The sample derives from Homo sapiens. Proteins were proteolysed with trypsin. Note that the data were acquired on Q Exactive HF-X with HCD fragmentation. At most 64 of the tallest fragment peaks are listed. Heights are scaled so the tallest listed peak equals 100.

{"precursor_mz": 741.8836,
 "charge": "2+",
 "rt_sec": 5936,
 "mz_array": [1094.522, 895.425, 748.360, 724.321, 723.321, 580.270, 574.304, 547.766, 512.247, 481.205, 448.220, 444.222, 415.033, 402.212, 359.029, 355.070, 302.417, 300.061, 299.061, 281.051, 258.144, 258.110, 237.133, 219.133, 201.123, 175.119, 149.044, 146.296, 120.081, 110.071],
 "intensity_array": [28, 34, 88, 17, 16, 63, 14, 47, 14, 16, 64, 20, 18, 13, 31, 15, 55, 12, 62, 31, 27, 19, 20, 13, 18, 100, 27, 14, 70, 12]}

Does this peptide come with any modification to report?
No, none to report.

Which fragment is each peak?
110.071,immonium H
120.081,immonium F
201.123,y2-H2O
219.133,y2
237.133,b2
258.144,y3-H2O
444.222,PAFQ internal
448.220,b8++
481.205,b4
512.247,b9++
547.766,b10++
580.270,b5
748.360,b7
895.425,b8
1094.522,b10

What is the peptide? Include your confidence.
HVEDVPAFQALGSL
Match probability: 0.99
Other candidates: none found